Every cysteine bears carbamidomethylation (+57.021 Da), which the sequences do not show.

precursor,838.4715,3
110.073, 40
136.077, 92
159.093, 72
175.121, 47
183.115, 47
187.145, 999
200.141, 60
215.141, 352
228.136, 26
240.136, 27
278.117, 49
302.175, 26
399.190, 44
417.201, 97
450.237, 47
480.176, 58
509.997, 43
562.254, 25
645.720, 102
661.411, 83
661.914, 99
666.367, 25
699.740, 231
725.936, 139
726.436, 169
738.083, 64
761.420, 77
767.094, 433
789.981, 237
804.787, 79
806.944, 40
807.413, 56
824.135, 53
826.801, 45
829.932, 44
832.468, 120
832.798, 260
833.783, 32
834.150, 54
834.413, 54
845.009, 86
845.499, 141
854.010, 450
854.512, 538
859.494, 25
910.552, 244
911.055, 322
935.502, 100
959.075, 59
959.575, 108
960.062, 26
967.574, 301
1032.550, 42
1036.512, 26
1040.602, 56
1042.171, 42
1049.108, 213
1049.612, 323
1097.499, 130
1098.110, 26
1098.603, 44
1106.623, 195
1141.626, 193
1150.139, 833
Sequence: TLSDYNIQKESTLHLVLRLRGG, probability 90%
Modifications: none; Elemental formula: C110H185N33O34; Calculated mass: 2512.3762 Da; Precursor error: +6.6 ppm; Observed mass: 2512.393 Da
Fragment assignments: 110.073 is imm H, 136.077 is imm Y, 187.145 is a2, 200.141 is int(NI-28), 215.141 is b2, 228.136 is int(NI), 278.117 is int(YN), 302.175 is b3, 399.190 is b4-18, 417.201 is b4, 480.176 is int(SDYN), 562.254 is b5-18, 661.411 is y12^2, 661.914 is y12^2 13C, 725.936 is y13^2, 726.436 is y13^2 13C, 738.083 is y19^3, 767.094 is y20^3, 789.981 is y14^2, 804.787 is y21^3, 832.468 is parent-18^3, 832.798 is parent-17^3, 845.009 is y15-18^2, 845.499 is y15-17^2, 854.010 is y15^2, 854.512 is y15^2 13C, 910.552 is y16^2, 911.055 is y16^2 13C, 967.574 is y17^2, 1040.602 is y18-17^2, 1049.108 is y18^2, 1049.612 is y18^2 13C, 1098.110 is y19-17^2, 1098.603 is y19-17^2 13C, 1106.623 is y19^2, 1141.626 is y20-17^2, 1150.139 is y20^2

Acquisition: This sample is of Homo sapiens origin. Tandem mass spectra were obtained by HCD.